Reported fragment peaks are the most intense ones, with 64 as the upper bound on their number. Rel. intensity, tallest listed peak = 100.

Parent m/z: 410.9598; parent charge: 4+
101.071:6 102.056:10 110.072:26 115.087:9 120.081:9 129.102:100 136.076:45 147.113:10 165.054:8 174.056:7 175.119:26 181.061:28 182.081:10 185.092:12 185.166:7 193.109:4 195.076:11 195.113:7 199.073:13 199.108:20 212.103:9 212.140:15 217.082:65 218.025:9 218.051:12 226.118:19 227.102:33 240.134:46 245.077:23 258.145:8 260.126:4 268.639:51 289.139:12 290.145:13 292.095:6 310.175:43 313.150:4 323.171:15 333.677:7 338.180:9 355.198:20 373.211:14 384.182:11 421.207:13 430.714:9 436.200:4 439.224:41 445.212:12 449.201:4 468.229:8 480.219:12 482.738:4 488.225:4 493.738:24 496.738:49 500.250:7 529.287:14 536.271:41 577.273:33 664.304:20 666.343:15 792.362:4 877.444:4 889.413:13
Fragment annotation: 182.081 [y1] | 310.175 [y2] | 439.224 [y3] | 536.271 [y4] | 268.639 [y4++] | 384.182 [b6++] | 468.229 [b8++] | 496.738 [b9++] | 421.207 [y3-H2O] | 260.126 [y4-NH3++] | 195.076 [b2-H2O] | 488.225 [b9-NH3++] | 185.092 [a2] | 226.118 [int. PAG] | 355.198 [int. PEK] | 102.056 [imm. E] | 110.072 [imm. H] | 120.081 [imm. F] | 136.076 [imm. Y]
Putative peptide: DPNHFRPAGLPEKY (99%)
PTMs: none
Elemental formula: C75H109N21O21
Calculated monoisotopic mass: 1639.8107 Da
Residues the ladder does not order: D1-R6, P7-A8

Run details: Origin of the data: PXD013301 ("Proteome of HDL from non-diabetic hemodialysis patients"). Species sampled: Homo sapiens. Sample details: material: HDL from plasma; clinical group: healthy control (potential kidney donor). Proteolysis was carried out with trypsin. Tandem mass spectra were obtained on Q Exactive.